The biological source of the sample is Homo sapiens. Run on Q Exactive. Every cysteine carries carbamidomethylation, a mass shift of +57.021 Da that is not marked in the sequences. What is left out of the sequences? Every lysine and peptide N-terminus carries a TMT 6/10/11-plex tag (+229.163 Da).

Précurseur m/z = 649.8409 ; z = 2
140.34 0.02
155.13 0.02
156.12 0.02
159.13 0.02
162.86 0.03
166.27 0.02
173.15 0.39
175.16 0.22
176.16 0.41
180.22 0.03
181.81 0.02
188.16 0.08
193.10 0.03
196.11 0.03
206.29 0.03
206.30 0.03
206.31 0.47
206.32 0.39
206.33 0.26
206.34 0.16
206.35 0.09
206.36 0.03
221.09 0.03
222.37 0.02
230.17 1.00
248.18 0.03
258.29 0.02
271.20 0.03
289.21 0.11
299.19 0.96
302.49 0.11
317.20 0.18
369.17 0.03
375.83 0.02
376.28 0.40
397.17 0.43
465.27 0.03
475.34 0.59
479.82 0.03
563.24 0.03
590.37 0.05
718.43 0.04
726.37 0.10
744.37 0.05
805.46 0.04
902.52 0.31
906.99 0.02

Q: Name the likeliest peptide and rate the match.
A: S(+79.97)PSQDVK, probability 0.99

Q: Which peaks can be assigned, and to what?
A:
intact tag 230.17
a1 369.17
y1 376.28
b1 397.17
y2 475.34
b3-H2O 563.24
y3 590.37
y4 718.43
b5-H3PO4 726.37
y5 805.46
y6 902.52

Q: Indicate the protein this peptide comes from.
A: Zinc finger MIZ domain-containing protein 1 (ZMIZ1, Q9ULJ6), residues 531 to 537 (not unique: other genes encoding it, 1).

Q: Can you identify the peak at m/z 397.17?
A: You are looking at b1 at m/z 397.17, which corresponds to the first residue (S), charge 1+.

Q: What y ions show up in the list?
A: y1, y2, y3, y4, y5 and y6.

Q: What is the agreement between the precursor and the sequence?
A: The calculated m/z is 649.8415, so the error is -0.9 ppm.